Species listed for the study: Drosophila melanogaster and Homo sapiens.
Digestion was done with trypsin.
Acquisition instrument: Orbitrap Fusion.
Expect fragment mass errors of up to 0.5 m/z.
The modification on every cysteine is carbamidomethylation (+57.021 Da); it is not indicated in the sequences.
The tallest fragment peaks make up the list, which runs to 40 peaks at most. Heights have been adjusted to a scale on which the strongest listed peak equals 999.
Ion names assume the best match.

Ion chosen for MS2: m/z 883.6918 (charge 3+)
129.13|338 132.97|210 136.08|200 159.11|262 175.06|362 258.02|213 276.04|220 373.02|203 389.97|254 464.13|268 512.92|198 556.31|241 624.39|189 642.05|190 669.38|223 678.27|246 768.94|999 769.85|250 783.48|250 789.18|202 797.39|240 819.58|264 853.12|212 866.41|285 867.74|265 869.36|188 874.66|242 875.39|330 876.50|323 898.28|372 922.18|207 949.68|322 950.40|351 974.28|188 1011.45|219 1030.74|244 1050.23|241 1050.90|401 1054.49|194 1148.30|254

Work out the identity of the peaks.
175.06 (y1); 464.13 (y4); 797.39 (y7); 1011.45 (y9); 1148.30 (y10); 768.94 (y13^2); 512.92 (y13^3); 950.40 (y16^2); 1050.90 (y18^2); 276.04 (b2); 389.97 (b3); 258.02 (b2-18); 373.02 (b3-17); 132.97 (a1); 819.58 (y14^2 or b13^2); 898.28 (y8 or b7); 136.08 (imm Y)

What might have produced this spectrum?
1) CDNCSNFNTPQYHLTMSDASMR [99%]

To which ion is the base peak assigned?
Peak m/z 768.94 -> y13^2: the last 13 residues (PQYHLTMSDASMR), charge 2+.

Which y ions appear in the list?
y1, y4, y7, y9, y10, y13, y16 and y18.